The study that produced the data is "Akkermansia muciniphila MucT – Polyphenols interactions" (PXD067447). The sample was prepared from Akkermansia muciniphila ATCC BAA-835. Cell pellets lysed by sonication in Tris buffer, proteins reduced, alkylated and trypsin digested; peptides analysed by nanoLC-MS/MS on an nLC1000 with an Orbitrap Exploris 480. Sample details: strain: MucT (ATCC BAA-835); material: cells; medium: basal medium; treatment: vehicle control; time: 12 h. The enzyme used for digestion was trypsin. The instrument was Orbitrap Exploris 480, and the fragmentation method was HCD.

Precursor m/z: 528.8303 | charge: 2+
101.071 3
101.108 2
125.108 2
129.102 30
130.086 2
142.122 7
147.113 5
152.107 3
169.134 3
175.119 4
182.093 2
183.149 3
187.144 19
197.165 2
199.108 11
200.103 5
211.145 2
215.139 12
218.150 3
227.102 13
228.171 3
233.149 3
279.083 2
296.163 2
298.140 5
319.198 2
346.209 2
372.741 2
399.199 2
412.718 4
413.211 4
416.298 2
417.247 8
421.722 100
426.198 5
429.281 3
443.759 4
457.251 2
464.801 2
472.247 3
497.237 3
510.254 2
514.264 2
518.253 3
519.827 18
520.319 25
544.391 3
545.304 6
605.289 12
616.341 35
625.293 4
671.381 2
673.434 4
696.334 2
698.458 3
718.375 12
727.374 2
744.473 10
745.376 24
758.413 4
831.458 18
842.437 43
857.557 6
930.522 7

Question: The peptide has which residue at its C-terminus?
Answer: Arginine, R.

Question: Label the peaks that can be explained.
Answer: 175.119 (y1+), 416.298 (y3+), 544.391 (y4+), 673.434 (y5+), 744.473 (y6+), 372.741 (y6++), 857.557 (y7+), 429.281 (y7++), 464.801 (y8++), 200.103 (b2+), 182.093 (b2-H2O+), 296.163 (b3-NH3+), 101.071 (a1+), 519.827 (precursor-H2O++), 520.319 (precursor-NH3++), 101.108 (immonium K)

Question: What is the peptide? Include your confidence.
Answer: QAIAEKLKR 99%
Likely co-fragmented peptide: LTPEAQAQAK, 2+, precursor 528.79. Ions: 147.113 (y1+), 215.139 (b2+), 218.150 (y2+), 346.209 (y3+), 417.247 (y4+), 545.304 (y5+), 616.341 (y6+), 842.437 (y8+)